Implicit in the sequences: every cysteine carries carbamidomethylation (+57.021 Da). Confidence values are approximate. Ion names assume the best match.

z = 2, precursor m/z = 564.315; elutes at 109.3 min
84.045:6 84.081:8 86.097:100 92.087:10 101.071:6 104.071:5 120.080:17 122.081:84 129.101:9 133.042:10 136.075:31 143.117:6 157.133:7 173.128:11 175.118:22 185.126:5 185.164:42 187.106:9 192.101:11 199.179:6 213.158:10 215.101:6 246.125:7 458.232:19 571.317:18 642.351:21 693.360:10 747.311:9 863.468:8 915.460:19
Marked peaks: 84.05 is imm E-H2O | 86.10 is imm L/I | 133.04 is imm C(cam) | 157.13 is internal LA-CO | 175.12 is y1 | 185.13 is internal LA | 185.16 is a2 | 213.16 is b2 | 458.23 is y4 | 571.32 is y5 | 642.35 is y6 | 915.46 is y8
What it could be:
1) VICLALGPER: confident, 99%
Mods: only the fixed ones; Molecular formula: C49H86N14O14S; Calculated monoisotopic mass: 1126.6169 Da; Bond coverage: 5 of 9; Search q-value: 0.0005; Neutral mass: 1126.615 Da; Residues whose order the peaks leave open: V1-I2, C3-L4, G7-E9

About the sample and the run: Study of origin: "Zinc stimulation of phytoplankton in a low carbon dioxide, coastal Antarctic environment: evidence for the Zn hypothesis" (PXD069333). Enzymatic digestion was performed using trypsin. Spectrometer: Orbitrap Fusion.